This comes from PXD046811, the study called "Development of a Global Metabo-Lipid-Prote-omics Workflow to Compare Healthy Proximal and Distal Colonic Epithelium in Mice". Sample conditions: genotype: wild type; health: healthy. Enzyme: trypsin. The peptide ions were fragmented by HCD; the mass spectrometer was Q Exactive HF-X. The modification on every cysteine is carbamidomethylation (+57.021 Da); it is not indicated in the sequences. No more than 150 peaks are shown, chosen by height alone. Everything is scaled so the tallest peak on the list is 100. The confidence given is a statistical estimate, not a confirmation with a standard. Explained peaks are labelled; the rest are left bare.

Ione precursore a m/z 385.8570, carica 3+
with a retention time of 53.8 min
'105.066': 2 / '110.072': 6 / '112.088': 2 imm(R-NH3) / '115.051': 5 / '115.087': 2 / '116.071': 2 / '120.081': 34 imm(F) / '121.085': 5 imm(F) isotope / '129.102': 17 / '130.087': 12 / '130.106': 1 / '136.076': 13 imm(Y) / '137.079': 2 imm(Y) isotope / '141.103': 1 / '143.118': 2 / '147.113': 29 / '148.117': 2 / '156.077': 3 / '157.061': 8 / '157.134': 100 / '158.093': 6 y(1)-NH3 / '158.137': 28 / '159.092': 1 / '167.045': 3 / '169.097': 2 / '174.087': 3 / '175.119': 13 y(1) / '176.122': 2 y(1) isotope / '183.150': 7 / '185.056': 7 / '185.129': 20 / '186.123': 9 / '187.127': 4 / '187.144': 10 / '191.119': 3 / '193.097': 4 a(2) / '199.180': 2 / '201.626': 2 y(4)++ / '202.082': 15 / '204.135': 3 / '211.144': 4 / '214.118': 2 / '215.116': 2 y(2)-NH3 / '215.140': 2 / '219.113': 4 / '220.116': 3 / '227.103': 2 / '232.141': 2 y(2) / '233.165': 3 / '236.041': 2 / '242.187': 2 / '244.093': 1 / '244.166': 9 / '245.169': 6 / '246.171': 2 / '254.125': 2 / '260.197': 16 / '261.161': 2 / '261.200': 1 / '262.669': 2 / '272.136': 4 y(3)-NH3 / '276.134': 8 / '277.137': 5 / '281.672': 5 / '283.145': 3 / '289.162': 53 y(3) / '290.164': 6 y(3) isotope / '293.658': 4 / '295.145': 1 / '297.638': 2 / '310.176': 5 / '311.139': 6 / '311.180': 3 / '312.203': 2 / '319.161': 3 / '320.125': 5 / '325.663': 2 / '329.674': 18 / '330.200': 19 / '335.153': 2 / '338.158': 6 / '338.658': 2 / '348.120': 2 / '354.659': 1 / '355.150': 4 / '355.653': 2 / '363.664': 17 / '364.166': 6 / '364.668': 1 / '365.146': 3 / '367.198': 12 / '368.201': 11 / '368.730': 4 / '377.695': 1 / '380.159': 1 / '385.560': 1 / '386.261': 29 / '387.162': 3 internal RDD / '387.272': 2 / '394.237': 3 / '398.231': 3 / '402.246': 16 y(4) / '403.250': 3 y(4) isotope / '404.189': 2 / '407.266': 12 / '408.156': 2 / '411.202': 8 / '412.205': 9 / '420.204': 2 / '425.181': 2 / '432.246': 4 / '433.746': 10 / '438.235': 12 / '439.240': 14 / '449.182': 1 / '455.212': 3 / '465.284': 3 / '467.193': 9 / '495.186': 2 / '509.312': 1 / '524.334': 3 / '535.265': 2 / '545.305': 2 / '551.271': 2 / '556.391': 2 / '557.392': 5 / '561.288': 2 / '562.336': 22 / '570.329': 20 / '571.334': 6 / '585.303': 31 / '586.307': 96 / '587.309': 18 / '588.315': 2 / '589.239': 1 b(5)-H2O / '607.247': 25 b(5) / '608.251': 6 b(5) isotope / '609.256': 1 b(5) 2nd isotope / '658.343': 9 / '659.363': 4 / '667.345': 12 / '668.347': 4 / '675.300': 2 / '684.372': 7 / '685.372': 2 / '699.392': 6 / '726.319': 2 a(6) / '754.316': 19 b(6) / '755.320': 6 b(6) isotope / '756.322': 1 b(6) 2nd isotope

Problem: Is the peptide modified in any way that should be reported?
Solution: No modification to report.

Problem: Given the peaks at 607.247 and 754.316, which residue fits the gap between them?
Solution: The observed gap, 147.069, agrees with the residue mass of phenylalanine (F), 147.068.

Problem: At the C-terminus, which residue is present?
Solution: That is arginine (R).

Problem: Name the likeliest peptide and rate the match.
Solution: GYRDDFLGGR 99%

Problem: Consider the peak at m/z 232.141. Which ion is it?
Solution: m/z 232.141 is due to y(2), that is, the last 2 residues (GR), charge 1+.

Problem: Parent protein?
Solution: Eukaryotic translation initiation factor 4H (Eif4h, Q9WUK2), residues 157 to 166 (not unique: other genes encoding it, 1).

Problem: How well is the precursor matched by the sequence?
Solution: With a calculated m/z of 385.8562, the error comes to +2.0 ppm.